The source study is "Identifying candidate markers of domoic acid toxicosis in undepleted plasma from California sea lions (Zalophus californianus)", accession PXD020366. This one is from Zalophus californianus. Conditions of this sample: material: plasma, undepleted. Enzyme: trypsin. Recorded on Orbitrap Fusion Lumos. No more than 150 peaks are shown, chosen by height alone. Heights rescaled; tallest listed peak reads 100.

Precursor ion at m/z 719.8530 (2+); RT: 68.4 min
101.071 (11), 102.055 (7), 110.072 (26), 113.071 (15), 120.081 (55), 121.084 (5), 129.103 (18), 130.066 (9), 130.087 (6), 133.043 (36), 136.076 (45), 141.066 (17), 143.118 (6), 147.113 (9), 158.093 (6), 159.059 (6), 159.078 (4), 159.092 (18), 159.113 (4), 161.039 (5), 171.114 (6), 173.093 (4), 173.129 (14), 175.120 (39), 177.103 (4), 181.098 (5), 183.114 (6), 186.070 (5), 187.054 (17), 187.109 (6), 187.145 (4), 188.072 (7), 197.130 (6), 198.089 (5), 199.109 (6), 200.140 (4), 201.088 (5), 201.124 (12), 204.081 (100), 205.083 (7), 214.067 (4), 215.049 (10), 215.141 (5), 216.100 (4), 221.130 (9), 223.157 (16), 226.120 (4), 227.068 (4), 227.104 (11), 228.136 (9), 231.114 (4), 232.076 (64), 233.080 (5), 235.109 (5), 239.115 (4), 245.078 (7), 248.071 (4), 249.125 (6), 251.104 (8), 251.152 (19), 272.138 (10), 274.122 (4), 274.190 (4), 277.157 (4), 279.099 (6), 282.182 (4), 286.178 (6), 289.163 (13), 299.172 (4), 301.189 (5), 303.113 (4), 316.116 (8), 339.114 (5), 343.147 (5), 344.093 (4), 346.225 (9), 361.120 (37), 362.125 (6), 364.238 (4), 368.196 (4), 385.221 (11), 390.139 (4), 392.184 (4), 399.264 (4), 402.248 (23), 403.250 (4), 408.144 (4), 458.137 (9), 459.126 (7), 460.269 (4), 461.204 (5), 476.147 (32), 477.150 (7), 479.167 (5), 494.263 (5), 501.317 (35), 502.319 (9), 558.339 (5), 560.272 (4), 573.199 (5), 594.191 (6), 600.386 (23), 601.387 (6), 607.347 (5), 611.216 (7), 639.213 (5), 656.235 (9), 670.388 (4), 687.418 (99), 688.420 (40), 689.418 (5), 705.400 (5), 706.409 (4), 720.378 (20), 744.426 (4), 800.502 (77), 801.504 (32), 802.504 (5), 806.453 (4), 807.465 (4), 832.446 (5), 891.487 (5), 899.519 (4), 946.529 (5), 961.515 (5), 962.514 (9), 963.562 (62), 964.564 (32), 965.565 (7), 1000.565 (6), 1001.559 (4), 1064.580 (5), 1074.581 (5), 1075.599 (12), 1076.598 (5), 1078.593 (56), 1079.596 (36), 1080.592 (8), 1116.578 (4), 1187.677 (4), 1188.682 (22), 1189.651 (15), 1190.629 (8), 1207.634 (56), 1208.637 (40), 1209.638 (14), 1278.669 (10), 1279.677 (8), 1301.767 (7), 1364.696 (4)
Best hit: C[Carbamidomethyl]AEDYLSVVLNR
Reliability: 99%
Formula: C61H99N17O21S | Calculated monoisotopic mass: 1437.6922 Da | Error: -0.5 ppm | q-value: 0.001 | Protein match: Albumin (ALB, A0A6J2DJK1) | Residues: 472-483 | Observed mass: 1437.691 Da
Fragment annotation: E immonium = 102.055, a1 = 133.043, Y immonium = 136.076, y1-NH3 = 158.093, int(SV-CO) = 159.113, int(AE-CO) = 173.093, int(LS-CO) = 173.129, y1 = 175.120, int(LS-H2O) = 183.114, int(SV) = 187.109, int(LN-CO) = 200.140, int(AE) = 201.088, int(LS) = 201.124, a2 = 204.081, a2 13C = 205.083, b2-H2O = 214.067, int(ED-H2O) = 227.068, int(LN) = 228.136, b2 = 232.076, b2 13C = 233.080, int(ED) = 245.078, int(DY-CO) = 251.104, y2-NH3 = 272.138, int(YL) = 277.157, int(DY) = 279.099, int(SVV) = 286.178, y2 = 289.163, int(AED) = 316.116, b3 = 361.120, b3 13C = 362.125, y3-NH3 = 385.221, int(DYL) = 392.184, int(LSVV) = 399.264, y3 = 402.248, y3 13C = 403.250, int(EDY) = 408.144, b4-H2O = 458.137, b4 = 476.147, b4 13C = 477.150, y4 = 501.317, y4 13C = 502.319, y5 = 600.386, y5 13C = 601.387, a5 = 611.216, b5 = 639.213, y6-NH3 = 670.388, y6 = 687.418, y6 13C = 688.420, y6 13C2 = 689.418, y7 = 800.502, y7 13C = 801.504, y7 13C2 = 802.504, y8 = 963.562, y8 13C = 964.564, y8 13C2 = 965.565, y9 = 1078.593, y9 13C = 1079.596, y9 13C2 = 1080.592, y10 = 1207.634, y10 13C = 1208.637, y10 13C2 = 1209.638, y11 = 1278.669, y11 13C = 1279.677